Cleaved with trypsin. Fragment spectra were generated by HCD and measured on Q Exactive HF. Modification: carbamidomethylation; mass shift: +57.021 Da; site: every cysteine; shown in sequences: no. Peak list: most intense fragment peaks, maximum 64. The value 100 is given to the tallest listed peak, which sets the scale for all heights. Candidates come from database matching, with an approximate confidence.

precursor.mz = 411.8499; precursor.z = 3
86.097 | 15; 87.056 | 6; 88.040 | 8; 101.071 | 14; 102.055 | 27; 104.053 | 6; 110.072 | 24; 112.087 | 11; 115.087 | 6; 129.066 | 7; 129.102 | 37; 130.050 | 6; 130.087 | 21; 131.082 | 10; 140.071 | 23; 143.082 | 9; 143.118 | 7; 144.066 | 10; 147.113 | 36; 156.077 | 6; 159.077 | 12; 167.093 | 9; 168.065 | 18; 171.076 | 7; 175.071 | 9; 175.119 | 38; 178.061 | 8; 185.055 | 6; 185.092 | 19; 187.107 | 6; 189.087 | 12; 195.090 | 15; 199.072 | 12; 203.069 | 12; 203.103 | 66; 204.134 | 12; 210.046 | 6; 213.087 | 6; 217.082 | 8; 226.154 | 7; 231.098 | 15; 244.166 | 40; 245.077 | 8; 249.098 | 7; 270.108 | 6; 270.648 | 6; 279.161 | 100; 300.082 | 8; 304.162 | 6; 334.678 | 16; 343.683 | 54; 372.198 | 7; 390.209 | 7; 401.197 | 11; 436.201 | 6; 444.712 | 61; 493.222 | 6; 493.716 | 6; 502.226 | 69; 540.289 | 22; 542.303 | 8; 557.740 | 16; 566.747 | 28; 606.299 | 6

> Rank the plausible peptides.
TEDSDEPRER
Est. probability: 99%

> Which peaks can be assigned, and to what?
ion	m/z
y1+	175.119
y2+	304.162
y4++	279.161
y5++	343.683
y6++	401.197
y7++	444.712
y8++	502.226
y9++	566.747
b2+	231.098
y4-NH3+	540.289
y4-NH3++	270.648
y5-H2O++	334.678
y7-NH3++	436.201
y8-H2O++	493.222
y8-NH3++	493.716
y9-H2O++	557.740
b2-H2O+	213.087
a2+	203.103
internal ED-CO	217.082
internal ED	245.077
D immonium	88.040
E immonium	102.055
R-NH3 immonium	112.087